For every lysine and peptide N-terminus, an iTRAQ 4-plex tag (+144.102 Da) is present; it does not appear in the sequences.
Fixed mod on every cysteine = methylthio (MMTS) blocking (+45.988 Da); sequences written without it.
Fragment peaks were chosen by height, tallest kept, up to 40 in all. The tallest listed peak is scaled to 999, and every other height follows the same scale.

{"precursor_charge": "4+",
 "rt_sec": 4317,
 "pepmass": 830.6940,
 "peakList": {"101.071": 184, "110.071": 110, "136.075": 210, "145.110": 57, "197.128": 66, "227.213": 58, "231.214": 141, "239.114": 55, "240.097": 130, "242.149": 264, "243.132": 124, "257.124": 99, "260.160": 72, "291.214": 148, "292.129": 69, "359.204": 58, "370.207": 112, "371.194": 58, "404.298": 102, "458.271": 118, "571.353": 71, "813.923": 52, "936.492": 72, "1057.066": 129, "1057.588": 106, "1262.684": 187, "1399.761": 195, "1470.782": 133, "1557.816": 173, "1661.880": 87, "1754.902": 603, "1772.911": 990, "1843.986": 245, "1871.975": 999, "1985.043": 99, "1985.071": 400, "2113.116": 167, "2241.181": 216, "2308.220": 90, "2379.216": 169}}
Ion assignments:
ion	m/z
Imm-Q	101.071
Imm-H	110.071
Imm-Y	136.075
cleaved tag	145.110
y2-H2O+	242.149
y2-NH3+	243.132
internal QQ	257.124
y2+	260.160
internal YQ	292.129
b2+	359.204
y3-H2O+	370.207
y3-NH3+	371.194
b3+	458.271
b4+	571.353
b14-H2O++	813.923
b16++	936.492
b18++	1057.066
b10+	1262.684
b11+	1399.761
b12+	1470.782
b13+	1557.816
b15-H2O+	1754.902
b15+	1772.911
a16+	1843.986
b16+	1871.975
b17+	1985.071
b18+	2113.116
b19+	2241.181
Putative IDs: {"DVVLQQHNIAHASSQVLQQSSYQLLQQL": "90%"}
Modified residues: only the fixed ones; Elemental formula: C142[13C]3H235N42[15N]O46; Precursor mass error: +0.8 ppm; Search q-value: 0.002

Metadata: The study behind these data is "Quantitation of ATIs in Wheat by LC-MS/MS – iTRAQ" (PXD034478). The study's record names Triticum aestivum and Triticum turgidum subsp. durum. Amylase/trypsin inhibitors (ATIs) were silenced in common wheat (Bobwhite, by RNAi) and durum wheat (Svevo, by CRISPR-Cas9 editing), and controls and silenced lines were compared by several LC-MS/MS quantitation approaches. In this iTRAQ dataset each durum or common wheat repetition combined the control cultivar (two channels) and one silenced line (two channels) in a 4-plex, fractionated into 12 high-pH fractions. Experimental condition: material: wholemeal flour (grain); extract: total extractable protein (50% 1-propanol, Tris-HCl, DTT), tryptic peptides; itraq mix: control cultivar (114, 116) and ATI-silenced line (115, 117). The digestion used trypsin. Spectra were acquired on Q Exactive HF.